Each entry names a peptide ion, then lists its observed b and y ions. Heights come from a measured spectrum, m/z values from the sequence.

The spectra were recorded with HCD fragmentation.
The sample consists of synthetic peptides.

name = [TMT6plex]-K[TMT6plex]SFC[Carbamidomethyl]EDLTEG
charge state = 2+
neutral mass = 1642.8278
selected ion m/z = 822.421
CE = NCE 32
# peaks
306.130; 20 y3
555.805; 60 b5²⁺
587.428; 30 b1
613.318; 999 b6²⁺
669.860; 220 b7²⁺
720.384; 140 b8²⁺
784.905; 70 b9²⁺
1225.629; 40 b6
1338.713; 10 b7

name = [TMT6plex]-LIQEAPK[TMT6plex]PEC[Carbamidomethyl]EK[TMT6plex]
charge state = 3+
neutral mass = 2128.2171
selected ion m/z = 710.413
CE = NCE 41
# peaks
343.254; 759 b1
376.276; 270 y1
446.226; 20 y5²⁺
456.338; 410 b2
505.318; 110 y2
584.397; 360 b3
619.897; 150 b7²⁺
624.855; 30 y6²⁺
665.349; 250 y3
673.381; 290 y7²⁺
708.900; 140 y8²⁺
713.440; 579 b4
732.945; 40 b9²⁺
773.421; 40 y9²⁺
784.477; 360 b5
794.392; 90 y4
837.450; 60 y10²⁺
877.482; 20 b11²⁺
881.529; 40 b6
891.444; 999 y5
893.992; 50 y11²⁺
1248.702; 40 y6
1345.755; 110 y7
1416.792; 30 y8
1545.835; 20 y9

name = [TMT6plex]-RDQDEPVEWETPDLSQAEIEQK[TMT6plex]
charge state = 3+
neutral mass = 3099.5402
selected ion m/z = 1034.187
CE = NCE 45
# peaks
251.153; 130 b2²⁺
315.182; 50 b3²⁺
372.696; 859 b4²⁺
376.276; 599 y1
386.271; 150 b1
437.217; 260 b5²⁺
485.743; 490 b6²⁺
501.298; 210 b2
504.334; 340 y2
535.277; 180 b7²⁺
599.799; 290 b8²⁺
629.357; 110 b3
633.377; 330 y3
692.838; 40 b9²⁺
744.384; 999 b4
746.461; 190 y4
757.360; 30 b10²⁺
856.410; 320 b12²⁺
873.426; 260 b5
875.504; 100 y5
946.541; 110 y6
970.479; 60 b6
1069.548; 90 b7
1161.631; 30 y8
1198.590; 280 b8
1384.669; 50 b9
1513.712; 40 b10

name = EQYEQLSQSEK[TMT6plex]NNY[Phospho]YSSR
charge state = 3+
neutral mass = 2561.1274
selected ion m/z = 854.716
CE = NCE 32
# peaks
175.119; 70 y1
258.108; 210 b2
262.151; 30 y2
349.183; 60 y3
421.172; 140 b3
512.246; 60 y4
550.214; 40 b4
670.814; 120 y8²⁺
735.335; 70 y9²⁺
778.851; 300 y10²⁺
842.880; 80 y11²⁺
847.415; 40 b12²⁺
869.319; 50 y6
878.389; 50 b7
886.396; 999 y12²⁺
942.938; 430 y13²⁺
983.362; 70 y7
1006.967; 100 y14²⁺
1071.489; 170 y15²⁺
1153.020; 410 y16²⁺